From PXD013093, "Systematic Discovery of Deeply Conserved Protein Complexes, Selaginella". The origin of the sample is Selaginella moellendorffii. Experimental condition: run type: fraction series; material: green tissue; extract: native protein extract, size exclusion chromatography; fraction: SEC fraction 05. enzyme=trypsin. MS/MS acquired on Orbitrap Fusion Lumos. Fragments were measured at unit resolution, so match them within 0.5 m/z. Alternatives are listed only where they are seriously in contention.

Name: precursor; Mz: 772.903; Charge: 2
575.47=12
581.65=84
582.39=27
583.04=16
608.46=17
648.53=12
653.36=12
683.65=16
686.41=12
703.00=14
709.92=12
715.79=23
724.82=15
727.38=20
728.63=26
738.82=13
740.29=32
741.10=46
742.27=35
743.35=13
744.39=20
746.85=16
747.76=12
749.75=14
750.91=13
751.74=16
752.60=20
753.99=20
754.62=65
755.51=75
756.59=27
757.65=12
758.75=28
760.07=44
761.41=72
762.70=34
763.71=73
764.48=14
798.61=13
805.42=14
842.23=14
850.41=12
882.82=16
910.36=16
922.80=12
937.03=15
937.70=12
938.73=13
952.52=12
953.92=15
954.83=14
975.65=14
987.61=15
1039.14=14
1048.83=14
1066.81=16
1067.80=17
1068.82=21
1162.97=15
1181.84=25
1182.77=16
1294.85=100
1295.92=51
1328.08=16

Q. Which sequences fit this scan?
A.
1) HILDESYEQLVAK (0.99)

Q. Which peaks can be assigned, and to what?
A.
608.46,b5
763.71,prec-H2O(2+)
850.41,y7
937.70,y8
987.61,b8
1066.81,y9
1181.84,y10
1182.77,y10+i
1294.85,y11
1295.92,y11+i

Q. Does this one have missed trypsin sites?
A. No.

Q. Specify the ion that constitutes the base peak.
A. The signal at m/z 1294.85 is annotated y11: the last 11 residues (LDESYEQLVAK), charge 1+.

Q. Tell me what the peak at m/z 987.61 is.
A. Ion: b8. m/z: 987.61. Corresponds to the first 8 residues (HILDESYE), charge 1+.

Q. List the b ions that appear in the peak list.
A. b5 and b8.